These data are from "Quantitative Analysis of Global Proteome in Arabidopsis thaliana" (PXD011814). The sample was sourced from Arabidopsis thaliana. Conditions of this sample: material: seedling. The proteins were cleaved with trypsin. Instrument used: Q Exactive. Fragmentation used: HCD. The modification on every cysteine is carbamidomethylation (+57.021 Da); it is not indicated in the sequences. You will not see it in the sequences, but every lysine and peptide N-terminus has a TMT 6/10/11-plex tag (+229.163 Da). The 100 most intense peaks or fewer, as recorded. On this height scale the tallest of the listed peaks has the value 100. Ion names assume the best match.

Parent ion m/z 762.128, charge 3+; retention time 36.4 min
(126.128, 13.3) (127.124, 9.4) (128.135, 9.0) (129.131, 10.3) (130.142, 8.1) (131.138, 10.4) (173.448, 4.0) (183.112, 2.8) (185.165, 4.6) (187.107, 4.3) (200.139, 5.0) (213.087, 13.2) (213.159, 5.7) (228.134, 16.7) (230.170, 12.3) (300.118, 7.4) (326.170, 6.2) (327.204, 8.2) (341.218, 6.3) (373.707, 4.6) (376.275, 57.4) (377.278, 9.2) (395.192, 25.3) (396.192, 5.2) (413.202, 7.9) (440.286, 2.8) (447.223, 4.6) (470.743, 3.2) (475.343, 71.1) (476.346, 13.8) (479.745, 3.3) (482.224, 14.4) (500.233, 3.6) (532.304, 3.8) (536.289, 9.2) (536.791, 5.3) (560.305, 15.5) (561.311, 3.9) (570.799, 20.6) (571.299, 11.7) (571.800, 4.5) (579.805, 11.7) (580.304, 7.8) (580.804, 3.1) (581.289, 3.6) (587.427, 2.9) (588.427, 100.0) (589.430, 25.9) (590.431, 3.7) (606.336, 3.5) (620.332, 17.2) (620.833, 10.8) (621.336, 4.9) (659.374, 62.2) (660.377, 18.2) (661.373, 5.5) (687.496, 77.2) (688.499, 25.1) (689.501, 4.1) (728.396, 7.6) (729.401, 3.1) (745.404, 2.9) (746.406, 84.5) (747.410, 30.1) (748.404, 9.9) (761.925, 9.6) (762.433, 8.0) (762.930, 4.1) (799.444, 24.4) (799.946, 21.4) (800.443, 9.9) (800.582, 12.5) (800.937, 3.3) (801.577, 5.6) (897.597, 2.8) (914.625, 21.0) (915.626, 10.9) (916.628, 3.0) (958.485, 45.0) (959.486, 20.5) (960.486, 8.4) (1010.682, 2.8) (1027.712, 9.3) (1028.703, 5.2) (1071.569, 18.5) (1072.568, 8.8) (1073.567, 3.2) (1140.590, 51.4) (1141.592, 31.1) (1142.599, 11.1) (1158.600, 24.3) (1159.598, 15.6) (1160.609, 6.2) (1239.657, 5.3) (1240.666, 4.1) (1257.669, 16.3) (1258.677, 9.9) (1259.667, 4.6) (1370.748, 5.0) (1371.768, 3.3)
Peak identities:
376.275 → y1
475.343 → y2
588.427 → y3
687.496 → y4
800.582 → y5
914.625 → y6
1027.712 → y7
447.223 → b2
560.305 → b3
659.374 → b4
746.406 → b5
958.485 → b7
1071.569 → b8
1158.600 → b9
1257.669 → b10
1370.748 → b11
897.597 → y6-NH3
1010.682 → y7-NH3
728.396 → b5-H2O
1140.590 → b9-H2O
1239.657 → b10-H2O
185.165 → internal IV-CO
187.107 → internal VS
200.139 → internal LN-CO
213.087 → internal PD
213.159 → internal IV
228.134 → internal LN
300.118 → internal SPD
326.170 → internal PDL
327.204 → internal VLN
341.218 → internal LNL
413.202 → internal SPDL
440.286 → internal VLNL
230.170 → tag ion
126.128 → reporter
127.124 → reporter
128.135 → reporter
129.131 → reporter
130.142 → reporter
131.138 → reporter
377.278 → y1 M+1
476.346 → y2 M+1
561.311 → b3 M+1
589.430 → y3 M+1
590.431 → y3 M+2
660.377 → b4 M+1
688.499 → y4 M+1
689.501 → y4 M+2
729.401 → b5-H2O M+1
747.410 → b5 M+1
915.626 → y6 M+1
916.628 → y6 M+2
959.486 → b7 M+1
960.486 → b7 M+2
1072.568 → b8 M+1
1073.567 → b8 M+2
1141.592 → b9-H2O M+1
1142.599 → b9-H2O M+2
1159.598 → b9 M+1
1160.609 → b9 M+2
1240.666 → b10-H2O M+1
1258.677 → b10 M+1
Hits: {"GCIVSPDLSVLNLVIVK": "99%"}
Molecular formula: C98[13C]8H184N22[15N]2O28S; Calculated mass: 2283.3642 Da; Backbone bonds with an ion: 14 of 16; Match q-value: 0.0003; Order not shown by the fragments: G1-C2, P6-D7